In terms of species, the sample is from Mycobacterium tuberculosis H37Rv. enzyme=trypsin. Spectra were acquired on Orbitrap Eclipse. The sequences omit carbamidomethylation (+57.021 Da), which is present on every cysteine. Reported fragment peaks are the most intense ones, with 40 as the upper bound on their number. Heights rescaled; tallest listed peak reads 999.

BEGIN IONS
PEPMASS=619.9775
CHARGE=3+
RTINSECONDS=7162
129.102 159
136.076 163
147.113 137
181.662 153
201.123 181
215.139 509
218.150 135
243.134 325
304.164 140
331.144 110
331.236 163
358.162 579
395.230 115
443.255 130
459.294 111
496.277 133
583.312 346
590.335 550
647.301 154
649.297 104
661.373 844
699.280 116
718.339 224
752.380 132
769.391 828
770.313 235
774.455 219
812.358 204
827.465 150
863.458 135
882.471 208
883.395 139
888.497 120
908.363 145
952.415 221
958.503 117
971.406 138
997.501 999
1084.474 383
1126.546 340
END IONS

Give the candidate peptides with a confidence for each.
IPEHGDYASNLAMQLAK
Confidence: almost certain, 99%

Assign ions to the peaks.
661.373 → y(6)
590.335 → y(5)
1084.474 → b(10)
952.415 → b(9)-H2O
774.455 → y(7)
812.358 → b(7)
201.123 → y(2)-NH3
331.236 → y(3)
136.076 → Y immonium
129.102 → y(1)-H2O
883.395 → b(8)
147.113 → y(1)
218.150 → y(2)
888.497 → y(8)
958.503 → y(9)-NH3
459.294 → y(4)
331.144 → internal AMQ
649.297 → b(6)
Probable second peptide in the scan: LEDIWSTFTK/2 at m/z 620.32, with b(2) 243.134, b(3) 358.162, y(3) 395.230, y(4) 496.277, y(5) 583.312, y(6) 769.391, y(7) 882.471, y(8) 997.501, y(9) 1126.546